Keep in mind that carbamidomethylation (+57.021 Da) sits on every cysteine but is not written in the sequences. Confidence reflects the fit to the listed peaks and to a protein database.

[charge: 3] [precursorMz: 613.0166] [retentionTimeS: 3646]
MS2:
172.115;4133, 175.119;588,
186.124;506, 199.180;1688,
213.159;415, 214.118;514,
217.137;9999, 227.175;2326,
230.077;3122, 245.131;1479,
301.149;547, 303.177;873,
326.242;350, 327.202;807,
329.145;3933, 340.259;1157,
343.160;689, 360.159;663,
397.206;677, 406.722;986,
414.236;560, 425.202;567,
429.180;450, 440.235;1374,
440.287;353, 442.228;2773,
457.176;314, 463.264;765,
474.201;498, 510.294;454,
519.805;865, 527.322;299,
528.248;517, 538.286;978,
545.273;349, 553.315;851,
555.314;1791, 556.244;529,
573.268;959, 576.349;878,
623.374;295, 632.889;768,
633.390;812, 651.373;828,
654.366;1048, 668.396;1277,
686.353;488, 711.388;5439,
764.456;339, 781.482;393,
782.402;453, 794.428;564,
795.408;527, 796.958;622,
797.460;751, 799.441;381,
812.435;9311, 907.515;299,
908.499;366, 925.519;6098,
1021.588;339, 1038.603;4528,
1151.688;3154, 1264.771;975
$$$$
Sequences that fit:
* MIDNVILLITGTLHQR | 99%
PTMs: none
Molecular formula: C81H141N23O23S
Theoretical neutral mass: 1836.0291 Da
Precursor mass error: -0.6 ppm
Intensity explained: 84%
Bond coverage: 14 of 15
Source protein: V-type proton ATPase subunit d 1 (ATP6V0D1, P61421)
Position in protein: 105-120
Peak annotations: a2 at 217.14 | y7 at 812.44 | y8 at 925.52 | y6 at 711.39 | y9 at 1038.60 | int DNV at 329.15 | y10 at 1151.69 | int DN at 230.08 | int IDNV at 442.23 | int IL at 227.18 | int IL-CO at 199.18 | b2 at 245.13 | y3 at 440.24 | int ILL at 340.26 | y5 at 654.37 | y7^2 at 406.72 | y11 at 1264.77 | b5 at 573.27 | y10^2 at 576.35 | y2 at 303.18 | y9^2 at 519.81 | y4 at 553.32 | y11^2 isotope at 633.39 | int NVI at 327.20 | y11^2 at 632.89 | y8^2 at 463.26 | y14^2 isotope at 797.46 | int IDN at 343.16 | b3 at 360.16 | y14^2 at 796.96 | y1 at 175.12 | y7-H2O at 794.43 | b5-NH3 at 556.24 | y7-NH3 at 795.41 | int NV at 214.12 | int NV-CO at 186.12 | b4 at 474.20 | b6 at 686.35 | b7-NH3 at 782.40 | int VI at 213.16 | b7 at 799.44 | y8-NH3 at 908.50 | int NVIL at 440.29 | int VIL at 326.24 | a5 at 545.27 | b4-NH3 at 457.18 | y8-H2O at 907.52

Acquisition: Species: Homo sapiens. Fragmentation: HCD.